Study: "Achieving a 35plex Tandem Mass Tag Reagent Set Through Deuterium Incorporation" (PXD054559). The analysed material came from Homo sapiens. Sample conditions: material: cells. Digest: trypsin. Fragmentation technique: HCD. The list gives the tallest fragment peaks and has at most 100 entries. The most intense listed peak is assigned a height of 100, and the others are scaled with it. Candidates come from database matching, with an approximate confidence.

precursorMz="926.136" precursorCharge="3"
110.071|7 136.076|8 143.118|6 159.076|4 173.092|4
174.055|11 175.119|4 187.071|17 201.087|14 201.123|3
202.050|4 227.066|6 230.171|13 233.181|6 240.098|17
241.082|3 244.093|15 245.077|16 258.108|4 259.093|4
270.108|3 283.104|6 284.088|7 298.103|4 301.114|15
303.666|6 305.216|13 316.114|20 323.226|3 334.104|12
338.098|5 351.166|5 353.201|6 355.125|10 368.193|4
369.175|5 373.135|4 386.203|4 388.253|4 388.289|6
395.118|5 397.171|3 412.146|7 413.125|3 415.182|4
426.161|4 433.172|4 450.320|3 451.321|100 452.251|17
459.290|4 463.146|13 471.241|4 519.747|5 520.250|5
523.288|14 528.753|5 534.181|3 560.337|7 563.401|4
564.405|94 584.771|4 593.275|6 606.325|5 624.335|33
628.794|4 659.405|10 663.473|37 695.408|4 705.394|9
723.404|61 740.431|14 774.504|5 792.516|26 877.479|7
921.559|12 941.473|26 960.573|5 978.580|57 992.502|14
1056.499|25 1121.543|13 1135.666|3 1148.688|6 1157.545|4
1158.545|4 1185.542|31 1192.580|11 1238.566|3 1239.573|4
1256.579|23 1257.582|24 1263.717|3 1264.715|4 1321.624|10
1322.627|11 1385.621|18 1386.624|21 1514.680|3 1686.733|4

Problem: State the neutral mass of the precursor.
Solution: The value is 2775.386 Da, the product of (m/z − 1.00728) and 3.

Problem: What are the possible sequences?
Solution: [TMTpro]-M[Oxidation]ATVW[Dioxidation]DEAEQDGIGEEVLK[TMTpro]
Chance of being right: 90%
Also possible: n/a

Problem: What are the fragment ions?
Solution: 451.321 [y1]; 564.405 [y2]; 663.473 [y3]; 792.516 [y4]; 921.559 [y5]; 978.580 [y6]; 1148.688 [y8]; 1263.717 [y9]; 452.251 [b1]; 523.288 [b2]; 624.335 [b3]; 723.404 [b4]; 941.473 [b5]; 1056.499 [b6]; 1185.542 [b7]; 1256.579 [b8]; 1385.621 [b9]; 774.504 [y4-H2O]; 960.573 [y6-H2O]; 459.290 [b2-CH4SO]; 560.337 [b3-CH4SO]; 606.325 [b3-H2O]; 659.405 [b4-CH4SO]; 705.394 [b4-H2O]; 877.479 [b5-CH4SO]; 992.502 [b6-CH4SO]; 1121.543 [b7-CH4SO]; 1192.580 [b8-CH4SO]; 1238.566 [b8-H2O]; 1321.624 [b9-CH4SO]; 695.408 [a4]; 1157.545 [a7]; 159.076 [GE-CO internal]; 173.092 [AT internal]; 187.071 [GE internal]; 201.087 [EA internal]; 201.123 [TV internal]; 227.066 [DE-H2O internal]; 240.098 [EQ-H2O internal]; 241.082 [EE-H2O internal]; 244.093 [QD internal]; 245.077 [DE internal]; 258.108 [EQ internal]; 259.093 [EE internal]; 298.103 [DEA-H2O internal]; 301.114 [QDG internal]; 316.114 [DEA internal]; 334.104 [W[Dioxidation]D internal]; 355.125 [EQD-H2O internal]; 373.135 [EQD internal]; 415.182 [GEEV internal]; 433.172 [VW[Dioxidation]D internal]; 463.146 [W[Dioxidation]DE internal]; 534.181 [W[Dioxidation]DEA internal]; 305.216 [cleaved tag]; 1158.545 [a7+i]; 1239.573 [b8-H2O+i]; 1257.582 [b8+i]; 1264.715 [y9+i]; 1322.627 [b9-CH4SO+i]; 1386.624 [b9+i]